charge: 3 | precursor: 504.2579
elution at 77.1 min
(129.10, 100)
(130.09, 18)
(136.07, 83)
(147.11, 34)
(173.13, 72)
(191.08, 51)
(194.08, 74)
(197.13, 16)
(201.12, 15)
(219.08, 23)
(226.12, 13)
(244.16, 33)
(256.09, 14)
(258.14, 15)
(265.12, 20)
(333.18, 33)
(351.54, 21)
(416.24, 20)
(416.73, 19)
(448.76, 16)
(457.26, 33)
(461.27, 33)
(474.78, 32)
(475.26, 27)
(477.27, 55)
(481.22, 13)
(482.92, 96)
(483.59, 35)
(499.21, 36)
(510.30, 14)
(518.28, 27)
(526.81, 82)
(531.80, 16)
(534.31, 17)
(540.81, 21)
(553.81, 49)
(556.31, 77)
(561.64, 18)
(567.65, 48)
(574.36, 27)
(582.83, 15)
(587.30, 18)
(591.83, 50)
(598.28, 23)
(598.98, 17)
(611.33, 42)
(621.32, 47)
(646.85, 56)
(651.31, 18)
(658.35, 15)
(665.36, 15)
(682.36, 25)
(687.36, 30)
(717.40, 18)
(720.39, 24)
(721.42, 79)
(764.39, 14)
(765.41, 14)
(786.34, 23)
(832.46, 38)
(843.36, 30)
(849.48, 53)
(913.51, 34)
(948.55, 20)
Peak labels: 147.11 (y1), 333.18 (y3), 461.27 (y4), 574.36 (y5), 721.42 (y6), 849.48 (y7), 948.55 (y8), 474.78 (y8 2+), 510.30 (y9 2+), 553.81 (y10 2+), 611.33 (y11 2+), 646.85 (y12 2+), 682.36 (y13 2+), 219.08 (b2), 129.10 (y1-H2O), 130.09 (y1-NH3), 258.14 (y2-H2O), 832.46 (y7-NH3), 416.24 (y7-H2O 2+), 416.73 (y7-NH3 2+), 226.12 (b3-CH4SO), 499.21 (b6-CH4SO), 598.28 (b7-CH4SO), 191.08 (a2), 482.92 (prec-CH4SO 3+)
Candidate sequences:
- M(+15.99)AADSAVQFLKGEK, 0.99
Precursor mass error: +1.4 ppm | Matched intensity: 44% | Cleavages seen: 12 of 13 | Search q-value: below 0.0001 | Protein match: D-galactose/methyl-galactoside binding periplasmic protein MglB (ABID13_000051, A0A3E2VFC3) | Order not fixed by the main ion series: G12-E13

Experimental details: Conditions of this sample: material: cell lysate; treatment: vehicle (DMSO); time: 4 h. Proteins were subjected to digestion with trypsin. The mass spectrometer used for acquisition was Orbitrap Fusion.